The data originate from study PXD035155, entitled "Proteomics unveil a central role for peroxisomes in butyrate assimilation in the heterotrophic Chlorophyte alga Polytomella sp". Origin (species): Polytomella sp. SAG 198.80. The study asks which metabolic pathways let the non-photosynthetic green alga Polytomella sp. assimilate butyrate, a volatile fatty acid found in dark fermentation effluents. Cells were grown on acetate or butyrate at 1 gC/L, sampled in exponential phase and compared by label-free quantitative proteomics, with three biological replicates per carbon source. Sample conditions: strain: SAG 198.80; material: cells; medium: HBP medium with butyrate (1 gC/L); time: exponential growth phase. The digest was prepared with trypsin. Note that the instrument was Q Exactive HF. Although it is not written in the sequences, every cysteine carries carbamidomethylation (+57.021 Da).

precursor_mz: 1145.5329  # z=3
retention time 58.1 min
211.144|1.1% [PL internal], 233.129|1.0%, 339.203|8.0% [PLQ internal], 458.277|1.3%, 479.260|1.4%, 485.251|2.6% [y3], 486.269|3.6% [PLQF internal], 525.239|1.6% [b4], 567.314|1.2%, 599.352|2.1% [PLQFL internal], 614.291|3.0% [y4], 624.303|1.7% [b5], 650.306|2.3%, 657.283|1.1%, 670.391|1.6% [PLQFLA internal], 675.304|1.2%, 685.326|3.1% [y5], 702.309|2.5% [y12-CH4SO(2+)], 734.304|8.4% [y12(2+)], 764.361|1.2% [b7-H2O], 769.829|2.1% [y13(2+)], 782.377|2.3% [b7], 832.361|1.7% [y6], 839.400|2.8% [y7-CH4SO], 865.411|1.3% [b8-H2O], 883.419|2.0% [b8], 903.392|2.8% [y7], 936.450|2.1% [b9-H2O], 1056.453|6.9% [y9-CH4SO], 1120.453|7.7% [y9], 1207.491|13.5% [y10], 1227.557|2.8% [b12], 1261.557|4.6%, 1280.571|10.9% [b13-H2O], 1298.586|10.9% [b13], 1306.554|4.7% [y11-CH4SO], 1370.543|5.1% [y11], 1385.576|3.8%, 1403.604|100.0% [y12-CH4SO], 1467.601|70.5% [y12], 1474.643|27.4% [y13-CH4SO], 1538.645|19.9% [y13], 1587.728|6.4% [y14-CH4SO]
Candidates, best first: {"YTIM(ox)VSATASDAAPLQFLAPYSGCAM(ox)AEYFR": 0.99}
Mods: oxidation on M4 and oxidation on M26
Chemical formula: C153H228N36O48S3
Calculated mass: 3433.5669 Da
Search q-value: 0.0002
Measured neutral mass: 3433.577 Da